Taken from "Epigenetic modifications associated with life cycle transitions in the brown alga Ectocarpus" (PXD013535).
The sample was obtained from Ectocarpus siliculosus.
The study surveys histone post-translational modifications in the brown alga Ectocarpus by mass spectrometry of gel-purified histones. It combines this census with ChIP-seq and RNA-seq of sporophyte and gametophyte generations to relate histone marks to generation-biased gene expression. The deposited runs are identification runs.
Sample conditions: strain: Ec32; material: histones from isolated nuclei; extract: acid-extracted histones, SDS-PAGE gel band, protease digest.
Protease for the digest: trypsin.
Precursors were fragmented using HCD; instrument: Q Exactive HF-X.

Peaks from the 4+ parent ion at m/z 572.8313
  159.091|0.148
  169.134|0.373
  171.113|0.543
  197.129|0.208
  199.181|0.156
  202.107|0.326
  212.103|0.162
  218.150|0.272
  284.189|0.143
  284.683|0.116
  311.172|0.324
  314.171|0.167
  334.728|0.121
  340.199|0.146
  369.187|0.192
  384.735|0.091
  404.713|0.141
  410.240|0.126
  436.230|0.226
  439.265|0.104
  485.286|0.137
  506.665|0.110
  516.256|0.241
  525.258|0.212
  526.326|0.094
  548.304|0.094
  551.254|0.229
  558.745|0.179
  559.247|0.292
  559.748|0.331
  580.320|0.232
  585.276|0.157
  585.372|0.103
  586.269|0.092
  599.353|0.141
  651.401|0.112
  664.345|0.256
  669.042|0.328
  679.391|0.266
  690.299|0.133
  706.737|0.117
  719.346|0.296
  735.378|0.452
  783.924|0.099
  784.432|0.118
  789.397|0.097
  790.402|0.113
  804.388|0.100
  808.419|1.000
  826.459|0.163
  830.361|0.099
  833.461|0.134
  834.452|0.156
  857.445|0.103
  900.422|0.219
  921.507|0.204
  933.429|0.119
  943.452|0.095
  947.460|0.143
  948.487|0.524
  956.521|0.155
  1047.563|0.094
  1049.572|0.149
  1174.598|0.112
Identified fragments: 808.419 -> y7, 171.113 -> b2, 669.042 -> y18^3+, 218.150 -> y2, 921.507 -> y8, 340.199 -> int PNK, 404.713 -> y7^2+, 833.461 -> y15^2+, 784.432 -> y14^2+ iso1, 706.737 -> y19^3+, 790.402 -> y7-H2O, 439.265 -> int PNKV, 783.924 -> y14^2+, 548.304 -> y5
Assignment: AVLPNKVFEAAVKIPYSKDAK
Posterior probability: 0.90
Monoisotopic mass: 2287.2940 Da
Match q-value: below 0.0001
Source protein: Cytochrome f (petA, D1J7B1)
Protein positions: 69-89